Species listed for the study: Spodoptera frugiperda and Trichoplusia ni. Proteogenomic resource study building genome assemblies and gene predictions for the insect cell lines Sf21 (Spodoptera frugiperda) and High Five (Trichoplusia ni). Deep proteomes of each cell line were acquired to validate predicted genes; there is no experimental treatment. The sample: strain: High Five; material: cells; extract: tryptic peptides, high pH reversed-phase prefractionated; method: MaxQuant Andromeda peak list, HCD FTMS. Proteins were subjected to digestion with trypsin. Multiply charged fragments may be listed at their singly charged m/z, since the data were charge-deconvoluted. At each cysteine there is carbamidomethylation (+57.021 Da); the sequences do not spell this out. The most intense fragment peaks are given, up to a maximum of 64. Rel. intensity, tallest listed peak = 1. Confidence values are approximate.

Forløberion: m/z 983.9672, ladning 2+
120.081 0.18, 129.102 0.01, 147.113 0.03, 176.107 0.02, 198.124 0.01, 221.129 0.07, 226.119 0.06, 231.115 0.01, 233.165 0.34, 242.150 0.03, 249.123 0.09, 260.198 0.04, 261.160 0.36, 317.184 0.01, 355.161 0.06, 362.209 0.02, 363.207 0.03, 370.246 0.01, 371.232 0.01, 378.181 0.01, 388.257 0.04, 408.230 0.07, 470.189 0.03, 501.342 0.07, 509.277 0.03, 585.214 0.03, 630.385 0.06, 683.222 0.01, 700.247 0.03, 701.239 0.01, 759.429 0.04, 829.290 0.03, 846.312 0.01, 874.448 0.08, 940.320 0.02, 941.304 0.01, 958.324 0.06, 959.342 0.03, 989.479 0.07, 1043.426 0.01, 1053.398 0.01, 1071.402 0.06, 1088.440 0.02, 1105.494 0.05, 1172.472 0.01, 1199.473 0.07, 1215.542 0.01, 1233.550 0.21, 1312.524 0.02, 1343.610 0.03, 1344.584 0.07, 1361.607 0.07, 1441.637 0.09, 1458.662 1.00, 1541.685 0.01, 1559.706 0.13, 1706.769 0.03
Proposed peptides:
#1 FIFTPQEDDDEELQLK (high)
Chemical formula: C88H131N19O32
Matched intensity: 87%
Protein's organism: Trichoplusia ni
Precursor neutral mass: 1965.920 Da
Fragment ions: 120.081 -> imm. F, 129.102 -> y1-H2O, 147.113 -> y1, 198.124 -> internal PQ-CO, 221.129 -> internal FT-CO, 226.119 -> internal PQ, 231.115 -> internal FT-H2O, 233.165 -> a2, 242.150 -> internal LQ, 249.123 -> internal FT, 260.198 -> y2, 261.160 -> b2, 355.161 -> internal PQE, 362.209 -> internal IFT, 370.246 -> y3-H2O, 371.232 -> y3-NH3, 388.257 -> y3, 408.230 -> b3, 470.189 -> internal PQED, 501.342 -> y4, 509.277 -> b4, 585.214 -> internal PQEDD, 630.385 -> y5, 700.247 -> internal PQEDDD, 759.429 -> y6, 874.448 -> y7, 989.479 -> y8, 1215.542 -> y10-H2O, 1233.550 -> y10, 1343.610 -> y11-H2O, 1344.584 -> y11-NH3, 1361.607 -> y11, 1441.637 -> y12-NH3, 1458.662 -> y12, 1541.685 -> y13-H2O, 1559.706 -> y13, 1706.769 -> y14